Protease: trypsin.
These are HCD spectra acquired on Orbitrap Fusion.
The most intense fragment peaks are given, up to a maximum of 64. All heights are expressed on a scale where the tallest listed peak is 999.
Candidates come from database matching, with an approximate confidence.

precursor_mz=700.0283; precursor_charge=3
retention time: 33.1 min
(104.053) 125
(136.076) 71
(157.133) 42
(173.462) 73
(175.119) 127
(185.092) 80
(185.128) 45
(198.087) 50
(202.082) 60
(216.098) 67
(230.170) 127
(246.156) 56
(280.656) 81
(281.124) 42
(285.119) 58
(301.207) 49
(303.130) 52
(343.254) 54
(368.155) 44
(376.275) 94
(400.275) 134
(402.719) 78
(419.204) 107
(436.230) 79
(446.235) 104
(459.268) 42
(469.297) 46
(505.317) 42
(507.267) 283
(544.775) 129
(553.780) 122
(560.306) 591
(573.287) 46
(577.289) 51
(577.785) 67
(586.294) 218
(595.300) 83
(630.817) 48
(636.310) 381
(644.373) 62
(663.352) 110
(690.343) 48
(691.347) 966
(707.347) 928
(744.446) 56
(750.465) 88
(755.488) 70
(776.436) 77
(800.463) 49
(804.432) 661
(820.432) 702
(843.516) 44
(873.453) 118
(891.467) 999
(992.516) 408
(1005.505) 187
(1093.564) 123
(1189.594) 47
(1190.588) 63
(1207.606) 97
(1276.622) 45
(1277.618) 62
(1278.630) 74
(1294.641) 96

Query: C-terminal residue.
R, arginine.

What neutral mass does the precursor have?
Neutral mass = 3 × (m/z − 1.00728) = 2097.063 Da.

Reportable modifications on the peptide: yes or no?
Yes. To be listed: a TMT 6/10/11-plex tag on the N-terminus, carbamidomethylation on C3 and oxidation to kynurenine on W15.

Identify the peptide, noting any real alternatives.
{"[+229.1629]-AVC[+57.0215]MLSNTTAIAEAW[+3.9949]AR": "good"}

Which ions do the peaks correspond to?
104.053 -> Imm-M, 157.133 -> int AI-CO, 175.119 -> y1+, 185.128 -> int AI, 198.087 -> int NT-H2O, 202.082 -> int SN, 216.098 -> int NT, 230.170 -> tag ion, 246.156 -> y2+, 285.119 -> int SNT-H2O, 301.207 -> b1+, 303.130 -> int SNT, 400.275 -> b2+, 419.204 -> y3-NH3+, 436.230 -> y3+, 446.235 -> y8++, 507.267 -> y4+, 560.306 -> b3+, 595.300 -> y11-H2O++, 636.310 -> y5+, 663.352 -> a4+, 691.347 -> b4+, 707.347 -> y6+, 776.436 -> a5+, 804.432 -> b5+, 820.432 -> y7+, 873.453 -> b6-H2O+, 891.467 -> b6+, 992.516 -> y9+, 1005.505 -> b7+, 1093.564 -> y10+, 1189.594 -> b9-H2O+, 1190.588 -> b9-H2O+ isotope, 1207.606 -> b9+, 1276.622 -> y12-H2O+, 1277.618 -> y12-NH3+, 1278.630 -> b10+, 1294.641 -> y12+

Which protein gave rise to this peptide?
Tubulin alpha-1A chain (TUBA1A, Q71U36), residues 374 to 390 (shared; other genes: 5).

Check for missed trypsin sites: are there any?
No, none.